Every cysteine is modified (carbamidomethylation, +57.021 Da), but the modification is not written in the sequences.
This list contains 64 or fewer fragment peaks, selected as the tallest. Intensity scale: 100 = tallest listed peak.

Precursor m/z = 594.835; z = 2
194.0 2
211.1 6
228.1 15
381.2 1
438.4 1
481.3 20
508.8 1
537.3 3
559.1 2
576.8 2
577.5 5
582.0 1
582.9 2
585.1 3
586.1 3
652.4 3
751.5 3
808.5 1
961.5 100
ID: VQPLVDVGYAK
Confidence in the match: 99%
Modified residues: none; Elemental formula: C55H89N13O16; Calculated mass: 1187.6550 Da; Explained intensity: 83%; Cleavages seen: 2 of 10; Neutral mass: 1187.655 Da; Residues whose order the peaks leave open: V1-Q2, P3-G8, Y9-K11
Identified fragments: 211.1 [b2-NH3] | 228.1 [b2] | 381.2 [y3] | 481.3 [y9²⁺] | 808.5 [b8] | 961.5 [y9]

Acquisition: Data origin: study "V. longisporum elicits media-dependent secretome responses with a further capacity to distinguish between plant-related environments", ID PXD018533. In terms of species, the sample is from Verticillium longisporum. Experimental condition: strain: Vl43; material: culture supernatant (exoproteome); medium: simulated xylem medium; time: 4 days in test medium after 4 days pre-culture. Cleaved with trypsin. For these measurements the instrument was LTQ Orbitrap Velos and fragmentation was done by CID. The fragment scans are low resolution (about ±0.5 m/z).